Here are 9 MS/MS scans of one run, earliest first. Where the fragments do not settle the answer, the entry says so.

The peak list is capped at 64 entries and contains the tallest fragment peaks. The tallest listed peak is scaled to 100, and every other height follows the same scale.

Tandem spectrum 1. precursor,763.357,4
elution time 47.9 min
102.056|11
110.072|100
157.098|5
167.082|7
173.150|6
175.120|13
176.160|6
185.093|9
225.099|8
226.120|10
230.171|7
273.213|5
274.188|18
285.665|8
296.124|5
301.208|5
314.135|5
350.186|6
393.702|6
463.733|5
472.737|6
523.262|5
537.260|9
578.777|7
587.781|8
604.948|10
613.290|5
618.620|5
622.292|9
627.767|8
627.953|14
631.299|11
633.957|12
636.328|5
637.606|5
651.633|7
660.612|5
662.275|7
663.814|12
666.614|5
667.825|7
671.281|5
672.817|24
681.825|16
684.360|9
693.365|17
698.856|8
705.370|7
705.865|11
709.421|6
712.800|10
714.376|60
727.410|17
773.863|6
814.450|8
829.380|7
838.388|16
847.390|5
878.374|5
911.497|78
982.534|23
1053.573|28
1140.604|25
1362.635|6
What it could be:
1. (tmt)-S(ph)RDESASETSTPSEHSAAPSPQVEVR (confident)
Modified residues: a TMT 6/10/11-plex tag on the N-terminus and phosphorylation on S1 | Bonds covered: 8 of 25 | Taxon: Mus musculus | Order taken from the database: S1-H15, P21-E24
Annotation: 175.120 y1, 274.188 y2, 727.410 y6, 814.450 y7, 911.497 y8, 982.534 y9, 1053.573 y10, 1140.604 y11, 637.606 b15^3, 666.614 b16^3, 285.665 b3-98^2, 350.186 b4-98^2, 393.702 b5-98^2, 472.737 b7-98^2, 537.260 b8-98^2, 587.781 b9-98^2, 627.767 b9-18^2, 631.299 b10-98^2, 671.281 b10-18^2, 1362.635 b11-98, 681.825 b11-98^2, 773.863 b13-98^2, 838.388 b14-98^2, 878.374 b14-18^2, 157.098 int(PS-28), 167.082 int(PS-18), 185.093 int(PS), 225.099 int(HS), 226.120 int(PQ), 296.124 int(PSE-18), 314.135 int(PSE), 102.056 immonium E, 110.072 immonium H, 230.171 tag ion

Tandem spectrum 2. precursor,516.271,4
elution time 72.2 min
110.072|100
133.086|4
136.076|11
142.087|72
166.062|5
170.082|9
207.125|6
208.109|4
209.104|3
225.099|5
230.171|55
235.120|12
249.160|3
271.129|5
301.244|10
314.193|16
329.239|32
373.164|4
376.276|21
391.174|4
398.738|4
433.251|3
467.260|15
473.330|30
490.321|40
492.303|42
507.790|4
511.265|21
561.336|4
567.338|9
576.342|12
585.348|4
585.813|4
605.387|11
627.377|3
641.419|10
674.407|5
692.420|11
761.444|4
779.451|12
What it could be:
1. (tmt)-VYISSPHSS(ph)PAHNK(tmt) (tentative)
2. (tmt)-VYISSPHS(ph)SPAHNK(tmt) (doubtful)
The fragments leave the site open.
Taxon: Mus musculus
Annotation, taking the likeliest candidate: 376.276 y1, 490.321 y2, 627.377 y3, 314.193 y3^2, 329.239 b1, 492.303 b2, 605.387 b3, 692.420 b4, 779.451 b5, 674.407 b4-18, 761.444 b5-18, 301.244 a1, 207.125 int(PH-28), 209.104 int(AH), 225.099 int(HS), 235.120 int(PH), 110.072 immonium H, 136.076 immonium Y, 230.171 tag ion

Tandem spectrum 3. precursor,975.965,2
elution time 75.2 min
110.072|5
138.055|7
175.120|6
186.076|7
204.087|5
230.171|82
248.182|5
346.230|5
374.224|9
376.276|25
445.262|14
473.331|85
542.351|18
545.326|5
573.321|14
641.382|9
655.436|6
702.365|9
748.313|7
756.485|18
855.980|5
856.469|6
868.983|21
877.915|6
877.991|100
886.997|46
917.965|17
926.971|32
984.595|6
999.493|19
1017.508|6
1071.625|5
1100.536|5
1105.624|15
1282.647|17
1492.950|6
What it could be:
1. (tmt)-GSAQES(ph)LDTIS(ph)PK(tmt) (confident)
Modified residues: a TMT 6/10/11-plex tag on the N-terminus, phosphorylation on S6, phosphorylation on S11 and a TMT 6/10/11-plex tag on K13 | Bonds covered: 6 of 12 | Taxon: Mus musculus | Order taken from the database: G1-S2, S6-S11
Annotation: 376.276 y1, 473.331 y2, 374.224 b2, 445.262 b3, 573.321 b4, 702.365 b5, 542.351 y3-98, 655.436 y4-98, 756.485 y5-98, 984.595 y7-98, 999.493 b8-98, 1100.536 b9-98, 346.230 a2, 545.326 a4, 926.971 p-98^2, 230.171 tag ion

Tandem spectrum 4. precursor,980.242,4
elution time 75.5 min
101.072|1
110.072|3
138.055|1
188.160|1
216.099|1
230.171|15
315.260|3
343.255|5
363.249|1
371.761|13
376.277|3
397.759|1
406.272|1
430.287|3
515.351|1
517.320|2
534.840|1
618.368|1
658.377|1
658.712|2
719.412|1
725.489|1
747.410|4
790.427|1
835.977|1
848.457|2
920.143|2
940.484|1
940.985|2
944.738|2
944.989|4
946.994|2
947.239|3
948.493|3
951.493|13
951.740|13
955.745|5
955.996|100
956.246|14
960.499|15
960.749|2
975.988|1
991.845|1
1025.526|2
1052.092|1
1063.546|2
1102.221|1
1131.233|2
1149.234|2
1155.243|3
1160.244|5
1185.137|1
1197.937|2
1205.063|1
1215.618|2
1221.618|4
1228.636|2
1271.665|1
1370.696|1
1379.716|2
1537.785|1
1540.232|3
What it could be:
1. (tmt)-LSSTETSQSQSSHEEFRQEVTGSSAVS(ph)PIRK(tmt) (leaning)
Annotation: 376.277 y1, 371.761 y4^2, 343.255 b1, 430.287 b2, 517.320 b3, 618.368 b4, 747.410 b5, 848.457 b6, 1063.546 b8, 515.351 y2-17, 725.489 y4-17, 363.249 y4-17^2, 406.272 y5-98^2, 534.840 y8-98^2, 1271.665 y21-98^2, 315.260 a1, 719.412 a5, 955.745 p-98^4, 975.988 p-17^4, 101.072 immonium Q, 110.072 immonium H, 230.171 tag ion

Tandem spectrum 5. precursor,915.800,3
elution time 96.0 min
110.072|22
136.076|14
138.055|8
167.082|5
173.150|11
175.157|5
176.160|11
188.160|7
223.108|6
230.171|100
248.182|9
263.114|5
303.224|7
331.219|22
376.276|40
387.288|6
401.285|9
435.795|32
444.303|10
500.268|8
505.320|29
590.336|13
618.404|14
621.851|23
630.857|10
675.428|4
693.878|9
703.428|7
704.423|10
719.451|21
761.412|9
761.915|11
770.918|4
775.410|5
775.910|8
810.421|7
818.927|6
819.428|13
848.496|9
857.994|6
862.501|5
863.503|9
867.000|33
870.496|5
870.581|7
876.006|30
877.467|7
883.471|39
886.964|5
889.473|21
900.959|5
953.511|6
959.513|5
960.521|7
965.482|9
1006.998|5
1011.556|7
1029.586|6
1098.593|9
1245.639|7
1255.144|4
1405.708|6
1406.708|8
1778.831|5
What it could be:
1. (tmt)-TIK(tmt)S(ph)PC(cam)DSGYSYETIEK(tmt) (confident)
Modified residues: a TMT 6/10/11-plex tag on the N-terminus, a TMT 6/10/11-plex tag on K3, phosphorylation on S4, carbamidomethylation on C6 and a TMT 6/10/11-plex tag on K17 | Bonds covered: 11 of 16 | Taxon: Mus musculus | Order taken from the database: S4-D7, S8-Y10
Annotation: 376.276 y1, 505.320 y2, 618.404 y3, 719.451 y4, 848.496 y5, 1011.556 y6, 1098.593 y7, 1405.708 y10, 331.219 b1, 444.303 b2, 401.285 b3^2, 870.581 b4-98, 435.795 b4-98^2, 621.851 b7-98^2, 693.878 b9-98^2, 775.410 b10-98^2, 818.927 b11-98^2, 303.224 a1, 136.076 immonium Y, 230.171 tag ion, 775.910 b10-98^2 iso1, 1406.708 y10 iso1

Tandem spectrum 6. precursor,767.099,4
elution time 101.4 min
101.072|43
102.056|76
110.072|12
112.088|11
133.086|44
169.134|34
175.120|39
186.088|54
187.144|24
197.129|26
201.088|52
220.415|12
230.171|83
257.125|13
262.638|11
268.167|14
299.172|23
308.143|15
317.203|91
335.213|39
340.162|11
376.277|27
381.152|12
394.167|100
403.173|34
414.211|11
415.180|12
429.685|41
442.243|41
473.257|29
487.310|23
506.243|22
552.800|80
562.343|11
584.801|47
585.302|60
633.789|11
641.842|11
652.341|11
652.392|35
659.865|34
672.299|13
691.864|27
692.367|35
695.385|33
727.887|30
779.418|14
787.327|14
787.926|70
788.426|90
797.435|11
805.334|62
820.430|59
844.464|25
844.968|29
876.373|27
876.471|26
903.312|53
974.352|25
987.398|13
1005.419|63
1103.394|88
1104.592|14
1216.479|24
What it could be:
1. (tmt)-SSS(ph)C(cam)GDAELLGQATLPVGS(ph)PSRPM(ox)SR (tentative)
2. (tmt)-SS(ph)SC(cam)GDAELLGQATLPVGS(ph)PSRPM(ox)SR (doubtful)
3. (tmt)-SSS(ph)C(cam)GDAELLGQATLPVGSPS(ph)RPM(ox)SR (doubtful)
4. (tmt)-SS(ph)SC(cam)GDAELLGQATLPVGSPS(ph)RPM(ox)SR (doubtful)
The fragments leave the site open.
Taxon: Mus musculus
Annotation, taking the likeliest candidate: 175.120 y1, 506.243 y4, 633.789 y11^2, 317.203 b1, 903.312 b6, 974.352 b7, 1103.394 b8, 1216.479 b9, 442.243 y4-64, 584.801 y11-98^2, 691.864 y13-98^2, 876.471 y17-98^2, 473.257 b3-98, 805.334 b6-98, 876.373 b7-98, 1005.419 b8-98, 257.125 int(GQA), 299.172 int(LGQ), 101.072 immonium Q, 102.056 immonium E, 112.088 immonium R-17, 230.171 tag ion, 585.302 y11-98^2 iso1, 692.367 y13-98^2 iso1

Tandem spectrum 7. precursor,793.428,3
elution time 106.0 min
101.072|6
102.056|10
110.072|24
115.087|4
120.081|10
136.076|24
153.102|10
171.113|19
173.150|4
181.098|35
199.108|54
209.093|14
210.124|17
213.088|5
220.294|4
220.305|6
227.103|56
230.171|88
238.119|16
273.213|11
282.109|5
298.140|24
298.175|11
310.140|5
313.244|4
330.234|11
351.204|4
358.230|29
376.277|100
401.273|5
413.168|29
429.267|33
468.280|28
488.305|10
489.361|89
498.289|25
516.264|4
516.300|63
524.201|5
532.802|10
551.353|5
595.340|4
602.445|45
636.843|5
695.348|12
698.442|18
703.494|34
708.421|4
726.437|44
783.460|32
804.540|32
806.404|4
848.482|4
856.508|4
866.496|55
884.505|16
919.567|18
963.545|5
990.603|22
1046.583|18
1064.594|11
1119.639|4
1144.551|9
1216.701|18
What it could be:
1. (tmt)-QASPLGTPT(ph)PEADTTLLK(tmt) (leaning)
2. (tmt)-QASPLGT(ph)PTPEADTTLLK(tmt) (doubtful)
The fragments leave the site open.
Taxon: Mus musculus
Annotation, taking the likeliest candidate: 376.277 y1, 489.361 y2, 602.445 y3, 703.494 y4, 804.540 y5, 919.567 y6, 990.603 y7, 1119.639 y8, 1216.701 y9, 358.230 b1, 429.267 b2, 516.300 b3, 726.437 b5, 783.460 b6, 884.505 b7, 498.289 b3-18, 595.340 b4-18, 708.421 b5-18, 866.496 b7-18, 963.545 b8-18, 1064.594 b9-98, 330.234 a1, 401.273 a2, 488.305 a3, 698.442 a5, 856.508 a7, 171.113 int(LG), 181.098 int(TP-18), 199.108 int(TP), 209.093 int(PE-18), 227.103 int(PE), 298.140 int(PEA), 298.175 int(SPL), 413.168 int(PEAD), 101.072 immonium Q, 102.056 immonium E, 230.171 tag ion

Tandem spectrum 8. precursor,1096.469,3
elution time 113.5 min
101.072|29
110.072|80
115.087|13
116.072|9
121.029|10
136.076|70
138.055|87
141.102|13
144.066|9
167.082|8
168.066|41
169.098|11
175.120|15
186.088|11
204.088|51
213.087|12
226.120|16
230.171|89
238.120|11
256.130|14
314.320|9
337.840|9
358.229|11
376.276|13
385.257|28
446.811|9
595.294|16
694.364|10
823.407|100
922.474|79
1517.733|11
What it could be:
1. (tmt)-YSDVEVPASVTGHSFAS(ph)DGDSGTC(cam)S(ph)PLR (doubtful)
2. (tmt)-YSDVEVPAS(ph)VTGHSFASDGDSGTC(cam)S(ph)PLR (doubtful)
3. (tmt)-YSDVEVPASVTGHS(ph)FASDGDSGTC(cam)S(ph)PLR (doubtful)
4. (tmt)-YSDVEVPASVTGHSFASDGDS(ph)GTC(cam)S(ph)PLR (doubtful)
The fragments leave the site open.
Annotation, taking the likeliest candidate: 175.120 y1, 385.257 y3, 595.294 b3, 694.364 b4, 823.407 b5, 922.474 b6, 141.102 int(PA-28), 169.098 int(PA), 238.120 int(PAS-18), 256.130 int(PAS), 110.072 immonium H, 136.076 immonium Y, 230.171 tag ion

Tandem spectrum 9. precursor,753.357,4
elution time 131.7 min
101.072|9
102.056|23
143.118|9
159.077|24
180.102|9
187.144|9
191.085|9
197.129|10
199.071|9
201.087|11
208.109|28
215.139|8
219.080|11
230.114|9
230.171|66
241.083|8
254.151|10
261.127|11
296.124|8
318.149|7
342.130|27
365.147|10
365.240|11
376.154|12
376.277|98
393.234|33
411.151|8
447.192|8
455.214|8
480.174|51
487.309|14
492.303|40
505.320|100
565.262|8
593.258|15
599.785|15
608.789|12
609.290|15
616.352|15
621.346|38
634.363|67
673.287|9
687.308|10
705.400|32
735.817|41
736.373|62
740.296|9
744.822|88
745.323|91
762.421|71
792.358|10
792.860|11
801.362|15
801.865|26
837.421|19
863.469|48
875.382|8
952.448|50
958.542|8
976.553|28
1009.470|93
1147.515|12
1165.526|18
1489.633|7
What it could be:
1. (tmt)-YVEDTDGSS(ph)PEDLM(ox)AVLTGAEEK(tmt) (leaning)
2. (tmt)-YVEDTDGS(ph)SPEDLM(ox)AVLTGAEEK(tmt) (doubtful)
The fragments leave the site open.
Taxon: Mus musculus
Annotation, taking the likeliest candidate: 376.277 y1, 505.320 y2, 634.363 y3, 705.400 y4, 762.421 y5, 863.469 y6, 976.553 y7, 393.234 b1, 492.303 b2, 621.346 b3, 736.373 b4, 837.421 b5, 952.448 b6, 1009.470 b7, 487.309 y2-18, 616.352 y3-18, 958.542 y7-18, 1165.526 b9-98, 365.240 a1, 159.077 int(TG), 187.144 int(LT-28), 191.085 int(M(ox)A-28), 197.129 int(LT-18), 201.087 int(AE), 215.139 int(LT), 219.080 int(M(ox)A), 230.114 int(TGA), 261.127 int(LM(ox)), 318.149 int(M(ox)AV), 342.130 int(PED), 376.154 int(DLM(ox)), 447.192 int(DLM(ox)A), 455.214 int(PEDL), 673.287 int(PEDLM(ox)A), 102.056 immonium E, 230.171 tag ion

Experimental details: This one is from Mus musculus. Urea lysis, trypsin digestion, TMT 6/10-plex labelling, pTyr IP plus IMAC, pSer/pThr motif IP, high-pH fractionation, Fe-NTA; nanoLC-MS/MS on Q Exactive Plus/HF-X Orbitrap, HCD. Sample details: method: TMT labelled, phosphopeptide enrichment, LC-MS/MS. The peptides come from proteins digested with trypsin. Fragmented using HCD.